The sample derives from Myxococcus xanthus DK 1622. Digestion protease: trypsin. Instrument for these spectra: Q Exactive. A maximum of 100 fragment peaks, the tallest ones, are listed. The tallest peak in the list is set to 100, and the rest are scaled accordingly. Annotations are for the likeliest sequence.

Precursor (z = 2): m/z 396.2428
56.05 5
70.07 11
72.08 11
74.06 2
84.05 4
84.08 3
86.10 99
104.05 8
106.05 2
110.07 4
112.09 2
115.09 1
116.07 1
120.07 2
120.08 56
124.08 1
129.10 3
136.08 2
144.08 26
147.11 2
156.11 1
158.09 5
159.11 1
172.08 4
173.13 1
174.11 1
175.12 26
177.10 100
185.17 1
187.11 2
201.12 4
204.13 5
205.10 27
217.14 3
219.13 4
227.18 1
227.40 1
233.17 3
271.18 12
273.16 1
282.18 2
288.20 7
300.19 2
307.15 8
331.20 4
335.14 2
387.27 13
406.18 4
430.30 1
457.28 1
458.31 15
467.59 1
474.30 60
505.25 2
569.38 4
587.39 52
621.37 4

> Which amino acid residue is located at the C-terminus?
R, arginine.

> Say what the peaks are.
177.10: a2+
86.10: imm L/I
474.30: y4+
120.08: imm F
587.39: y5+
205.10: b2+
175.12: y1+
387.27: y3+
271.18: y2-NH3+
72.08: imm V
288.20: y2+
158.09: y1-NH3+
201.12: int. LS
569.38: y5-H2O+
187.11: int. SV
112.09: imm R-NH3
282.18: int. LSV-H2O
300.19: int. LSV
457.28: y4-NH3+
173.13: int. LS-CO
159.11: int. SV-CO

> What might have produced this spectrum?
GFLSVLR, probability 99%

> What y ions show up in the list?
y1, y2, y3, y4 and y5.

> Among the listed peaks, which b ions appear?
b2.